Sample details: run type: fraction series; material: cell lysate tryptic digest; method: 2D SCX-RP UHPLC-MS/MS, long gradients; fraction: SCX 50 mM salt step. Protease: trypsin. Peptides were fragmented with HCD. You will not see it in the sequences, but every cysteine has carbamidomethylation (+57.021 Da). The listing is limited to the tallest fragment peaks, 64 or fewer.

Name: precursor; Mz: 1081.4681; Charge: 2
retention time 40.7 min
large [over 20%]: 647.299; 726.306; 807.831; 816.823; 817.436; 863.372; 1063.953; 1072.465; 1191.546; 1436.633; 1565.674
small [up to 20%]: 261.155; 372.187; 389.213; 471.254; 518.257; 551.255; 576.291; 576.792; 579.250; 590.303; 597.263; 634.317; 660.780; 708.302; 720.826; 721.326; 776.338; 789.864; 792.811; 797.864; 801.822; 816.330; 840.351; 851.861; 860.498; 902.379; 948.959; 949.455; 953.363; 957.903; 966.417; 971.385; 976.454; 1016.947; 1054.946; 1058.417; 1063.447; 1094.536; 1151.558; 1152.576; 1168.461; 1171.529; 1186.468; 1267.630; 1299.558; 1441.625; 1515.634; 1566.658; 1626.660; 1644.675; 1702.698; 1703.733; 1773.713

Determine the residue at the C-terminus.
Lysine, i.e. K.

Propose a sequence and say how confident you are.
ETQTHENMSQLSEEEQNK
Posterior probability: 0.99

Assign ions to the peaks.
p-H2O++ (1072.465), y7 (863.372), y13 (1565.674), y12 (1436.633), y10 (1191.546), b6 (726.306), y5 (647.299), y8 (976.454), b8 (971.385), y14++ (851.861), y6 (776.338), y2 (261.155), y15++ (902.379), b5-H2O (579.250), b7 (840.351), b11 (1299.558), b14 (1644.675), y4 (518.257), y16-NH3++ (957.903), y3 (389.213), y3-NH3 (372.187), b6-H2O (708.302), b9 (1058.417), y16++ (966.417), b10 (1186.468), b10-H2O (1168.461), b8-H2O (953.363), b15 (1773.713), y17++ (1016.947), b14-H2O (1626.660), b13 (1515.634), b5 (597.263)

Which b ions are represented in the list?
b5, b6, b7, b8, b9, b10, b11, b13, b14 and b15.

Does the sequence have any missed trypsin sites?
Zero.